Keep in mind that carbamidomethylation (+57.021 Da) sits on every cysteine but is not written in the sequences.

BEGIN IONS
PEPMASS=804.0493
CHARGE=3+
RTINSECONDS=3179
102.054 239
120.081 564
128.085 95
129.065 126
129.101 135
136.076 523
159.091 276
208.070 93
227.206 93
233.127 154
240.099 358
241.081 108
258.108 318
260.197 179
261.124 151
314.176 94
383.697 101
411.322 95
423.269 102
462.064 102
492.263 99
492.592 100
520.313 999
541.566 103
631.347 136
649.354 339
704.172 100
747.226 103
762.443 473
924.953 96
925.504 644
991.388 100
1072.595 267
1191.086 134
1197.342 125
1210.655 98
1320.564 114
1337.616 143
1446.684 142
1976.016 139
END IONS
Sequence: EQWTKYEEENFYLEPYLK at M+1
Posterior probability: 90%
Elemental formula: C114H157N23O35
Bond coverage: 6 of 17
From protein: Cytochrome b-c1 complex subunit 7 (UQCRB, P14927)
Residues: 79-96
Organism: Homo sapiens
Observed mass: 2409.126 Da (M+1 peak)
Assigned peaks:
  102.054 a1
  120.081 imm(F)
  129.101 y1-H2O
  136.076 imm(Y)
  159.091 imm(W)
  233.127 internal PY-CO
  240.099 b2-H2O
  241.081 b2-NH3
  258.108 b2
  260.197 y2
  261.124 internal PY
  520.313 y4
  631.347 y5-H2O
  649.354 y5
  762.443 y6
  925.504 y7

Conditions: Species: Homo sapiens. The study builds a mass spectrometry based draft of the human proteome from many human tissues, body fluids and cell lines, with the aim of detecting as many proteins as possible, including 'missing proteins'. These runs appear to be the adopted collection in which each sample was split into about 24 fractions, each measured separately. Protease: trypsin. Which fragmentation method? HCD.